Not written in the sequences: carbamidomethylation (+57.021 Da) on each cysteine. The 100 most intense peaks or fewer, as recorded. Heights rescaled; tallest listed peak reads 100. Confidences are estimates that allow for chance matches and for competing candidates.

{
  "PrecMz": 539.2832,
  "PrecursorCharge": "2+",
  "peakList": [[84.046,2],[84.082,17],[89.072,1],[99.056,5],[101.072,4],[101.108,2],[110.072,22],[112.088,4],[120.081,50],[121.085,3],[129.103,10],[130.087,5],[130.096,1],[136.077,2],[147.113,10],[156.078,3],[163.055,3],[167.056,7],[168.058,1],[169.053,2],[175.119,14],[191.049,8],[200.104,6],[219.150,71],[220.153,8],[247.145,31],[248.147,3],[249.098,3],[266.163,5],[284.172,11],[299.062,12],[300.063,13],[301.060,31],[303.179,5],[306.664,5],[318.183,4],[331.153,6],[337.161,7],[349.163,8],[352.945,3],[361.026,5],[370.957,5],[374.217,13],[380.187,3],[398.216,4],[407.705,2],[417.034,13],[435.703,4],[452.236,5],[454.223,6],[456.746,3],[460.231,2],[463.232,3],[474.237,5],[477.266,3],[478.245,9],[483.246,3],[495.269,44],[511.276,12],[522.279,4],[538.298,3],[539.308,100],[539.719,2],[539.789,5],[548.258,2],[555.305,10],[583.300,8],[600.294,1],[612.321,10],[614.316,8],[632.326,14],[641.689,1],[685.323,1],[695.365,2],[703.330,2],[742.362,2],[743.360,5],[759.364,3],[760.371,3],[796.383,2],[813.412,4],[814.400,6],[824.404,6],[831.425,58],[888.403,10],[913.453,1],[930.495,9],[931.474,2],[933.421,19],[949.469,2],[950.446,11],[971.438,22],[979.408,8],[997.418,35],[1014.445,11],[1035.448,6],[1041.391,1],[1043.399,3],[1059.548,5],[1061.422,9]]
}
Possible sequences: {"FVAQHPNHK": "very high"}
Formula: C49H72N16O12
Monoisotopic mass: 1076.5516 Da
Intensity explained: 46%
Taxon: Enterobacter cloacae
Measured neutral mass: 1076.552 Da
Stretches of unproven order: none
Explained peaks: [(84.05, "immonium Q-17"), (84.08, "immonium K-17"), (101.07, "immonium Q"), (101.11, "immonium K"), (110.07, "immonium H"), (120.08, "immonium F"), (121.09, "immonium F iso1"), (129.10, "y(1)-18"), (130.09, "y(1)-17"), (147.11, "y(1)"), (200.10, "int. AQ"), (219.15, "a(2)"), (220.15, "a(2) iso1"), (247.15, "b(2)"), (248.15, "b(2) iso1"), (266.16, "y(2)-18"), (284.17, "y(2)"), (318.18, "b(3)"), (337.16, "int. AQH"), (349.16, "int. HPN"), (398.22, "y(3)"), (407.71, "y(7)-17^2+"), (478.25, "y(4)-17"), (495.27, "y(4)"), (555.31, "a(5)"), (583.30, "b(5)"), (632.33, "y(5)"), (743.36, "y(6)-17"), (814.40, "y(7)-17"), (831.43, "y(7)"), (913.45, "b(8)-18"), (930.50, "y(8)")]

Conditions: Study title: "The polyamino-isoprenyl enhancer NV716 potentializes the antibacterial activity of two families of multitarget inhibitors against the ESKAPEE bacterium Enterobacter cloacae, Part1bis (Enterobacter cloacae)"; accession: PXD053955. Sample: Enterobacter cloacae. Conditions of this sample: strain: ATCC 23355; material: cell lysate; extract: streptavidin enrichment of click-labelled proteins. The protein sample was treated with trypsin for digestion. The spectra were recorded on Q Exactive Plus. Peaks come from MaxQuant's processed lists, in which most multiply charged fragments are given as 1+.